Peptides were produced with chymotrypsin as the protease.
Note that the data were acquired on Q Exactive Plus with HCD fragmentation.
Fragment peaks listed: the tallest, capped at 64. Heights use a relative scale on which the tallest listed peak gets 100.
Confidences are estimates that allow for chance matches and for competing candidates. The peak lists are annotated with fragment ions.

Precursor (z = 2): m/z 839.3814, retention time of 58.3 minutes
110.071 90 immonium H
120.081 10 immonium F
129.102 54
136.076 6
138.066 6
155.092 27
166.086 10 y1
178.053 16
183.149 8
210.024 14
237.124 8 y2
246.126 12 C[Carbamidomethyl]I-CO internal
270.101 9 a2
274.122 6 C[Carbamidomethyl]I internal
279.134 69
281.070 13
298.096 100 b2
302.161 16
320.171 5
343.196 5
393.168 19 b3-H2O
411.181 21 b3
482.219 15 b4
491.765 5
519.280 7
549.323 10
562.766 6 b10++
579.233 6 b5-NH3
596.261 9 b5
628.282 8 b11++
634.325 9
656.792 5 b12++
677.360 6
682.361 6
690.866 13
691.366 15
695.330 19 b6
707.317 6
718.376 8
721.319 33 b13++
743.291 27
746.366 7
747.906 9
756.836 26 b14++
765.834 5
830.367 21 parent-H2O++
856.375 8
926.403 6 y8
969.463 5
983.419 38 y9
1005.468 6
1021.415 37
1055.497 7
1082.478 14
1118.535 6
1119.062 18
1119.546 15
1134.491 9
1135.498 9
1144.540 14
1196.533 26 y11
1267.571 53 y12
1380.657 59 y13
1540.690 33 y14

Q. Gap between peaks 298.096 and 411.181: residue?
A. Measured gap 113.085 versus residue mass 113.084: a match to leucine or isoleucine (L/I).

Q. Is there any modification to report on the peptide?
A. Yes, carbamidomethylation on C2.

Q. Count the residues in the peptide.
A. It contains 15 residues.

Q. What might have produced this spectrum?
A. HC[Carbamidomethyl]IANVGSREMGEAF (confidence 90%)